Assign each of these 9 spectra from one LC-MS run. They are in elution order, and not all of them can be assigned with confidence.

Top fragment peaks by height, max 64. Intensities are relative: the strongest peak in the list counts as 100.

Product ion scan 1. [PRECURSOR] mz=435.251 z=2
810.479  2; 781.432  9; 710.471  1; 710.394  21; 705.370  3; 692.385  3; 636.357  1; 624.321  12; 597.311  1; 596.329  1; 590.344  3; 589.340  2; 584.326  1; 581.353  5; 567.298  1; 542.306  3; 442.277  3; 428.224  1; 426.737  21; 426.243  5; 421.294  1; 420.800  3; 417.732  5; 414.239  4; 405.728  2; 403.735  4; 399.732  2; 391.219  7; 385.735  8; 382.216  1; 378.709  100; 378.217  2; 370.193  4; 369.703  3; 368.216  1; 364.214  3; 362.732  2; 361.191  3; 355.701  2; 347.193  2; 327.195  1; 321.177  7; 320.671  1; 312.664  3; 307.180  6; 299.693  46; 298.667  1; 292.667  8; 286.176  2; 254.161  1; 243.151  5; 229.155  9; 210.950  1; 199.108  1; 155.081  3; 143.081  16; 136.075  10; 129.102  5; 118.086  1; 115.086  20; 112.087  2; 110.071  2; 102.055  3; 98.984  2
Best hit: AAERRGPL, firm, 98%
Elemental formula: C36H64N14O11; Calculated mass: 868.4879 Da; Observed mass: 868.487 Da; Order not fixed by the main ion series: none
Annotation:
810.479  2 = none; 781.432  9 = y(7)-NH3; 710.471  1 = none; 710.394  21 = y(6)-NH3; 705.370  3 = none; 692.385  3 = none; 636.357  1 = none; 624.321  12 = b(6)-NH3; 597.311  1 = none; 596.329  1 = none; 590.344  3 = none; 589.340  2 = none; 584.326  1 = b(5); 581.353  5 = y(5)-NH3; 567.298  1 = b(5)-NH3; 542.306  3 = none; 442.277  3 = y(4); 428.224  1 = b(4); 426.737  21 = precursor-NH3^2; 426.243  5 = precursor-H2O^2; 421.294  1 = none; 420.800  3 = none; 417.732  5 = none; 414.239  4 = none; 405.728  2 = none; 403.735  4 = none; 399.732  2 = y(7)^2; 391.219  7 = y(7)-NH3^2; 385.735  8 = none; 382.216  1 = none; 378.709  100 = none; 378.217  2 = none; 370.193  4 = none; 369.703  3 = b(7)^2; 368.216  1 = none; 364.214  3 = y(6)^2; 362.732  2 = none; 361.191  3 = b(7)-NH3^2; 355.701  2 = y(6)-NH3^2; 347.193  2 = none; 327.195  1 = none; 321.177  7 = b(6)^2; 320.671  1 = none; 312.664  3 = b(6)-NH3^2; 307.180  6 = none; 299.693  46 = y(5)^2; 298.667  1 = none; 292.667  8 = b(5)^2; 286.176  2 = y(3); 254.161  1 = none; 243.151  5 = none; 229.155  9 = y(2); 210.950  1 = none; 199.108  1 = none; 155.081  3 = int. GP; 143.081  16 = b(2); 136.075  10 = none; 129.102  5 = none; 118.086  1 = none; 115.086  20 = a(2); 112.087  2 = imm(R-NH3); 110.071  2 = none; 102.055  3 = imm(E); 98.984  2 = none

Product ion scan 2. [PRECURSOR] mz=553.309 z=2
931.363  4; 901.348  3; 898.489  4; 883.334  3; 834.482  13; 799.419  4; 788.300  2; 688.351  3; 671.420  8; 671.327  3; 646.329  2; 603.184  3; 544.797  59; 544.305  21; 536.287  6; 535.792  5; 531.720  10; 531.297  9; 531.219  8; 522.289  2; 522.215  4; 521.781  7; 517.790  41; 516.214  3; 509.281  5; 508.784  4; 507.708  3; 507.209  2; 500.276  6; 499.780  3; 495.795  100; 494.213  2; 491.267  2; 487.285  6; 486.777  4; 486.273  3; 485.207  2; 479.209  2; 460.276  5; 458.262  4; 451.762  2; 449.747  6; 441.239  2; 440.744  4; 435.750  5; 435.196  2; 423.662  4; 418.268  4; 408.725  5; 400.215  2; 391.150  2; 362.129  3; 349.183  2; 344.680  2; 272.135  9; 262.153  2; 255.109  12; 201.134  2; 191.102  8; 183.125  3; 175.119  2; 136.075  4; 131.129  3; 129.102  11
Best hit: DRYPRKVTA, good, 95%
Elemental formula: C48H80N16O14; Calculated mass: 1104.6040 Da; Observed mass: 1104.603 Da; Order not fixed by the main ion series: P4-R5
Annotation:
931.363  4 = none; 901.348  3 = none; 898.489  4 = b(7)-NH3; 883.334  3 = none; 834.482  13 = y(7); 799.419  4 = b(6)-NH3; 788.300  2 = none; 688.351  3 = b(5); 671.420  8 = y(6); 671.327  3 = b(5)-NH3; 646.329  2 = none; 603.184  3 = none; 544.797  59 = precursor-NH3^2; 544.305  21 = precursor-H2O^2; 536.287  6 = none; 535.792  5 = none; 531.720  10 = none; 531.297  9 = none; 531.219  8 = none; 522.289  2 = none; 522.215  4 = none; 521.781  7 = none; 517.790  41 = none; 516.214  3 = none; 509.281  5 = none; 508.784  4 = b(8)^2; 507.708  3 = none; 507.209  2 = none; 500.276  6 = b(8)-NH3^2; 499.780  3 = b(8)-H2O^2; 495.795  100 = y(8)^2; 494.213  2 = none; 491.267  2 = none; 487.285  6 = y(8)-NH3^2; 486.777  4 = none; 486.273  3 = none; 485.207  2 = none; 479.209  2 = none; 460.276  5 = none; 458.262  4 = b(7)^2; 451.762  2 = none; 449.747  6 = b(7)-NH3^2; 441.239  2 = none; 440.744  4 = none; 435.750  5 = none; 435.196  2 = b(3); 423.662  4 = none; 418.268  4 = y(4); 408.725  5 = b(6)^2; 400.215  2 = b(6)-NH3^2; 391.150  2 = none; 362.129  3 = none; 349.183  2 = none; 344.680  2 = b(5)^2; 272.135  9 = b(2); 262.153  2 = none; 255.109  12 = b(2)-NH3; 201.134  2 = none; 191.102  8 = y(2); 183.125  3 = none; 175.119  2 = none; 136.075  4 = imm(Y); 131.129  3 = none; 129.102  11 = none

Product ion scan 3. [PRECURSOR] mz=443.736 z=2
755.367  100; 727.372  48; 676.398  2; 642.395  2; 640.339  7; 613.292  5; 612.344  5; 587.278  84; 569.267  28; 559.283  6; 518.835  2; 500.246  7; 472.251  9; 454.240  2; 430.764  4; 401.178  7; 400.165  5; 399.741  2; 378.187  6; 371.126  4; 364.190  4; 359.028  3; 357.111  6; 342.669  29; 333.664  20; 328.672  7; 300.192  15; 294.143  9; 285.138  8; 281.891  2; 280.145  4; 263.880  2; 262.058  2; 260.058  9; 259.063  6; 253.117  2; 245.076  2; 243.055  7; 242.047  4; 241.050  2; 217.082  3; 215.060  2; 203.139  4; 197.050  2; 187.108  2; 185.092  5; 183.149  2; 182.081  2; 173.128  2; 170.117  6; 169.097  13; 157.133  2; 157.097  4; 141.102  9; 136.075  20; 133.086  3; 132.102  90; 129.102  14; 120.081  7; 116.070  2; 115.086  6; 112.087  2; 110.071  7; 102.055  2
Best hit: DERVSPAL, good, 95%
Elemental formula: C37H63N11O14; Calculated mass: 885.4556 Da; Observed mass: 885.457 Da; Order not fixed by the main ion series: D1-E2
Annotation:
755.367  100 = b(7); 727.372  48 = a(7); 676.398  2 = none; 642.395  2 = y(6); 640.339  7 = none; 613.292  5 = none; 612.344  5 = none; 587.278  84 = b(5); 569.267  28 = b(5)-H2O; 559.283  6 = a(5); 518.835  2 = none; 500.246  7 = b(4); 472.251  9 = a(4); 454.240  2 = none; 430.764  4 = none; 401.178  7 = b(3); 400.165  5 = none; 399.741  2 = none; 378.187  6 = b(7)^2; 371.126  4 = none; 364.190  4 = none; 359.028  3 = none; 357.111  6 = none; 342.669  29 = b(6)^2; 333.664  20 = b(6)-H2O^2; 328.672  7 = none; 300.192  15 = y(3); 294.143  9 = b(5)^2; 285.138  8 = b(5)-H2O^2; 281.891  2 = none; 280.145  4 = none; 263.880  2 = none; 262.058  2 = none; 260.058  9 = none; 259.063  6 = none; 253.117  2 = none; 245.076  2 = b(2); 243.055  7 = none; 242.047  4 = none; 241.050  2 = none; 217.082  3 = a(2); 215.060  2 = none; 203.139  4 = y(2); 197.050  2 = none; 187.108  2 = int. VS; 185.092  5 = int. SP; 183.149  2 = none; 182.081  2 = none; 173.128  2 = none; 170.117  6 = none; 169.097  13 = int. PA; 157.133  2 = none; 157.097  4 = int. SP-CO; 141.102  9 = int. PA-CO; 136.075  20 = none; 133.086  3 = none; 132.102  90 = y(1); 129.102  14 = none; 120.081  7 = none; 116.070  2 = none; 115.086  6 = none; 112.087  2 = imm(R-NH3); 110.071  7 = none; 102.055  2 = imm(E)

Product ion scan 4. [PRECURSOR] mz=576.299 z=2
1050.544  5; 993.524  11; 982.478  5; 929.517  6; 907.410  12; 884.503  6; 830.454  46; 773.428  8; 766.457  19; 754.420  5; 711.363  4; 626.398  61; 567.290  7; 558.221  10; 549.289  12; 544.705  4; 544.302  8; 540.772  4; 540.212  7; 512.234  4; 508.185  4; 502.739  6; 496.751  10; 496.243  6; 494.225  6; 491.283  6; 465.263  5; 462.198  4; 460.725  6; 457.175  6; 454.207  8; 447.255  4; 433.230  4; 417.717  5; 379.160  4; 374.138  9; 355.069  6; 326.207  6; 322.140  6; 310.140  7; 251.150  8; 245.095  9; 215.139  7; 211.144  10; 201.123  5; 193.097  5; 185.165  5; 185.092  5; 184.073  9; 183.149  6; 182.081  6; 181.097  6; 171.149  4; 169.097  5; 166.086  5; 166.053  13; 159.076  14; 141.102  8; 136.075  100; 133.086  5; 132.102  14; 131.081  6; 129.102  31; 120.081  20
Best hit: TGYGM(+15.99)PRQIL, firm, 98%
Elemental formula: C50H82N14O15S; Calculated mass: 1150.5805 Da; Observed mass: 1150.583 Da; Order not fixed by the main ion series: P6-Q8
Annotation:
1050.544  5 = y(9); 993.524  11 = y(8); 982.478  5 = none; 929.517  6 = y(8)-CH4SO; 907.410  12 = b(8); 884.503  6 = none; 830.454  46 = y(7); 773.428  8 = y(6); 766.457  19 = y(7)-CH4SO; 754.420  5 = none; 711.363  4 = none; 626.398  61 = y(5); 567.290  7 = precursor-H2O^2; 558.221  10 = none; 549.289  12 = none; 544.705  4 = none; 544.302  8 = precursor-CH4SO^2; 540.772  4 = none; 540.212  7 = none; 512.234  4 = none; 508.185  4 = b(5)-H2O; 502.739  6 = none; 496.751  10 = none; 496.243  6 = none; 494.225  6 = none; 491.283  6 = none; 465.263  5 = none; 462.198  4 = b(5)-CH4SO; 460.725  6 = none; 457.175  6 = none; 454.207  8 = b(8)^2; 447.255  4 = none; 433.230  4 = none; 417.717  5 = none; 379.160  4 = b(4); 374.138  9 = none; 355.069  6 = none; 326.207  6 = none; 322.140  6 = b(3); 310.140  7 = none; 251.150  8 = none; 245.095  9 = int. M(+15.99)P; 215.139  7 = none; 211.144  10 = none; 201.123  5 = none; 193.097  5 = none; 185.165  5 = none; 185.092  5 = none; 184.073  9 = none; 183.149  6 = none; 182.081  6 = none; 181.097  6 = none; 171.149  4 = none; 169.097  5 = none; 166.086  5 = none; 166.053  13 = none; 159.076  14 = b(2); 141.102  8 = none; 136.075  100 = imm(Y); 133.086  5 = none; 132.102  14 = y(1); 131.081  6 = a(2); 129.102  31 = none; 120.081  20 = none

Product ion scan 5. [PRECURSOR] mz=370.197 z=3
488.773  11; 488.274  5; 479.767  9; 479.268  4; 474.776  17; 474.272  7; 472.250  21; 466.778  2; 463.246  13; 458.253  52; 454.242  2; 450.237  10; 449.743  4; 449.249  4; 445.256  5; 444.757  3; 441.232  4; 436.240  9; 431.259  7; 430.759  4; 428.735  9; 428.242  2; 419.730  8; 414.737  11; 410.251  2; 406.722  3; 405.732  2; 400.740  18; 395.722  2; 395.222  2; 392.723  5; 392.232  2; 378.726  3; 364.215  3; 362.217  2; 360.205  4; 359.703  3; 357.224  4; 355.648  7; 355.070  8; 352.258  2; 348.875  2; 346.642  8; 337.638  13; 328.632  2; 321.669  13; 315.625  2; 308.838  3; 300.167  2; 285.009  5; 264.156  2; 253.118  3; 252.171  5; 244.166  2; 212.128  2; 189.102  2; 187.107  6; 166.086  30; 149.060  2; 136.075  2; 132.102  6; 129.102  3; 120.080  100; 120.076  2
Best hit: none found
Observed mass: 1107.569 Da

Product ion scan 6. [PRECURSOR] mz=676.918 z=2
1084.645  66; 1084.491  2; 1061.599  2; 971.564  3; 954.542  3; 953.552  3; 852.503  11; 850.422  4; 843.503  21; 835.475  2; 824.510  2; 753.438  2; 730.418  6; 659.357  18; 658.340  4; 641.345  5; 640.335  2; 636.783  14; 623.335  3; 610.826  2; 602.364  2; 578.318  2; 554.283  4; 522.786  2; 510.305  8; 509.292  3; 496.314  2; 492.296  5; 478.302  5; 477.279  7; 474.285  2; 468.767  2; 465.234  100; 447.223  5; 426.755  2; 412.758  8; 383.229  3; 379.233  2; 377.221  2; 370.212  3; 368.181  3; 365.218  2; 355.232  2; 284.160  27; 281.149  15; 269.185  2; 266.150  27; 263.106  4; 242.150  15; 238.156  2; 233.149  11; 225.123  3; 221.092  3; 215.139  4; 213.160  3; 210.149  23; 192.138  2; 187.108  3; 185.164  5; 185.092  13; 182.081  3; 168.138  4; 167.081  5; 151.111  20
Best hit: unidentified
Observed mass: 1351.821 Da

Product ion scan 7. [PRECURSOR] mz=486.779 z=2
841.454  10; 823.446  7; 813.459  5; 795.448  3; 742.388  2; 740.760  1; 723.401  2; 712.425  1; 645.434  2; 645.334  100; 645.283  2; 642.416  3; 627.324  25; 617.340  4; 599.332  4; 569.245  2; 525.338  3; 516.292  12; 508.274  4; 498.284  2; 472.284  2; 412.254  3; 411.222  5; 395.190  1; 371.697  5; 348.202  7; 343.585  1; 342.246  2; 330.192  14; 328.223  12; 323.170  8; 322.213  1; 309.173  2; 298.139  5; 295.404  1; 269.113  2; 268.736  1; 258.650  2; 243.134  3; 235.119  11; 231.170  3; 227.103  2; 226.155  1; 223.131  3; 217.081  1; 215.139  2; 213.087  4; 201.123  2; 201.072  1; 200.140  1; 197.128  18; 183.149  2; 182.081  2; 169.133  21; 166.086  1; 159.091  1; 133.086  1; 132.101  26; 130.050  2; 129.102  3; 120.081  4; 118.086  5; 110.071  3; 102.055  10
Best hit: unidentified
Observed mass: 971.543 Da

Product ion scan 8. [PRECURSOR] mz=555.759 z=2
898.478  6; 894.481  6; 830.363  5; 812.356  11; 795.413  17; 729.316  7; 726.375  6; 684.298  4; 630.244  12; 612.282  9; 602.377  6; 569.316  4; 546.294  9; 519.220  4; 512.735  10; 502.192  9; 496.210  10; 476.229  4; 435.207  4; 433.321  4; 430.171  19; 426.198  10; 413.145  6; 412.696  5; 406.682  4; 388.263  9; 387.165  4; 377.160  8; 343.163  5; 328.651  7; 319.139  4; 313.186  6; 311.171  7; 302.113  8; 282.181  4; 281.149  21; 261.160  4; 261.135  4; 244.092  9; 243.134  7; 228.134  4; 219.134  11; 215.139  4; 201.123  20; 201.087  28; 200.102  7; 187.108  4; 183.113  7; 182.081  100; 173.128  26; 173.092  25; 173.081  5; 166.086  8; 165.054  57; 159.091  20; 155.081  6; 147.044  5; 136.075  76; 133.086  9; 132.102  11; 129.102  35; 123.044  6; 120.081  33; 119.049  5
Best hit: AEWDQVTVY, firm, 98%
Elemental formula: C51H71N11O17; Calculated mass: 1109.5029 Da; Observed mass: 1109.503 Da; Order not fixed by the main ion series: A1-E2
Annotation:
898.478  6 = none; 894.481  6 = none; 830.363  5 = b(7); 812.356  11 = b(7)-H2O; 795.413  17 = none; 729.316  7 = b(6); 726.375  6 = none; 684.298  4 = none; 630.244  12 = b(5); 612.282  9 = none; 602.377  6 = none; 569.316  4 = none; 546.294  9 = none; 519.220  4 = none; 512.735  10 = none; 502.192  9 = b(4); 496.210  10 = none; 476.229  4 = none; 435.207  4 = none; 433.321  4 = none; 430.171  19 = int. WDQ; 426.198  10 = none; 413.145  6 = none; 412.696  5 = none; 406.682  4 = none; 388.263  9 = none; 387.165  4 = b(3); 377.160  8 = none; 343.163  5 = int. DQV; 328.651  7 = none; 319.139  4 = none; 313.186  6 = none; 311.171  7 = none; 302.113  8 = none; 282.181  4 = none; 281.149  21 = y(2); 261.160  4 = none; 261.135  4 = none; 244.092  9 = none; 243.134  7 = none; 228.134  4 = none; 219.134  11 = none; 215.139  4 = none; 201.123  20 = none; 201.087  28 = b(2); 200.102  7 = none; 187.108  4 = none; 183.113  7 = none; 182.081  100 = y(1); 173.128  26 = none; 173.092  25 = a(2); 173.081  5 = none; 166.086  8 = none; 165.054  57 = none; 159.091  20 = imm(W); 155.081  6 = none; 147.044  5 = none; 136.075  76 = imm(Y); 133.086  9 = none; 132.102  11 = none; 129.102  35 = none; 123.044  6 = none; 120.081  33 = none; 119.049  5 = none

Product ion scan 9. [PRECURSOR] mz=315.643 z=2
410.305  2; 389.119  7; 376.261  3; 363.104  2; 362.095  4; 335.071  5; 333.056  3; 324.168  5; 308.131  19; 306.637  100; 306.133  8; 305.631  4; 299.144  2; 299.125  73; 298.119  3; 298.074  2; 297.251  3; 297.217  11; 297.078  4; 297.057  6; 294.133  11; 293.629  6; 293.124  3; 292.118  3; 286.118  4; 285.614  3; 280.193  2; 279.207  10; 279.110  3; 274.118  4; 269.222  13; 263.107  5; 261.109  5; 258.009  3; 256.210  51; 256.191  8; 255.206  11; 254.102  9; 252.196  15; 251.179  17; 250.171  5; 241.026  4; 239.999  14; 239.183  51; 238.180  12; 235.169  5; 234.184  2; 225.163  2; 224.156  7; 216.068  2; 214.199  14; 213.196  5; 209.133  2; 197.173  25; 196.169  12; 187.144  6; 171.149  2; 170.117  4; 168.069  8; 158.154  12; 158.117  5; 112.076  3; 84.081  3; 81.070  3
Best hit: no confident match
Observed mass: 629.271 Da

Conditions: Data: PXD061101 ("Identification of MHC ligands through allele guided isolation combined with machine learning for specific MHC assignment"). The sample material stems from Homo sapiens. The sample: strain: LP-1; material: cell line MHC class I immunopeptides; extract: 50% acetonitrile C18 elution. There was no protease digestion in this experiment. Fragment spectra were generated by HCD and measured on Q Exactive.